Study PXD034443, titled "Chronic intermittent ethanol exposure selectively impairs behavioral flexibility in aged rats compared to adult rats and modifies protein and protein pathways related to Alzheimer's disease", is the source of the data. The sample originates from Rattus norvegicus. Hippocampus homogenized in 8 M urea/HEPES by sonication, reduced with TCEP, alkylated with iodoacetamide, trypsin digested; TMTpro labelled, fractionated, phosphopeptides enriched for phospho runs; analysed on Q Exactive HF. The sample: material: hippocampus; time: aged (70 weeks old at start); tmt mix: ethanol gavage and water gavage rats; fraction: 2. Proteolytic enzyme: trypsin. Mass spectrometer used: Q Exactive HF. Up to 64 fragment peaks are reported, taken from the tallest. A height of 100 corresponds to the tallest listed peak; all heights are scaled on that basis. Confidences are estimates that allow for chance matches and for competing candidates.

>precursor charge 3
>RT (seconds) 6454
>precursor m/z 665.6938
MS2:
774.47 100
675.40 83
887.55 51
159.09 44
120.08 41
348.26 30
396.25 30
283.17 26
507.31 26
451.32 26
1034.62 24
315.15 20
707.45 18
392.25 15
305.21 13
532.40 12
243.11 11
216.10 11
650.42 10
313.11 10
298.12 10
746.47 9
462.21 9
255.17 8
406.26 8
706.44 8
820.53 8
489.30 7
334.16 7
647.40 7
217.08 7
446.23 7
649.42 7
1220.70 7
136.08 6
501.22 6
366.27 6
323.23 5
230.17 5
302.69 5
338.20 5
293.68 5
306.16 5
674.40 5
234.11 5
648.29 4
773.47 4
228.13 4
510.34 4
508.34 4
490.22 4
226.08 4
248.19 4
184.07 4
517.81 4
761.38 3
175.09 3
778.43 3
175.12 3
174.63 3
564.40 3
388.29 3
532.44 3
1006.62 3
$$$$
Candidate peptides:
#1 (tmtpro)-TTPAVLFWQWINQS 0.99
Modified residues: a TMTpro tag on the N-terminus
Molecular formula: C89[13C]7H140N20[15N]2O24
Monoisotopic mass: 1994.0586 Da
Precursor error: +0.5 ppm
Explained intensity: 61%
Backbone bonds with an ion: 8 of 13
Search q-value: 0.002
Protein's organism: Rattus norvegicus
Order not shown by the fragments: P3-A4, Q9-N12, Q13-S14
Fragment matches: 234.11 y2, 406.26 b1, 507.31 b2, 675.40 b4, 774.47 b5, 887.55 b6, 1034.62 b7, 1220.70 b8, 216.10 y2-H2O, 217.08 y2-NH3, 489.30 b2-H2O, 647.40 a4, 746.47 a5, 1006.62 a7, 228.13 int IN, 243.11 int NQ, 306.16 int FW-CO, 315.15 int WQ, 334.16 int FW, 462.21 int FWQ, 501.22 int WQW, 648.29 int FWQW, 120.08 imm. F, 159.09 imm. W, 305.21 cleaved tag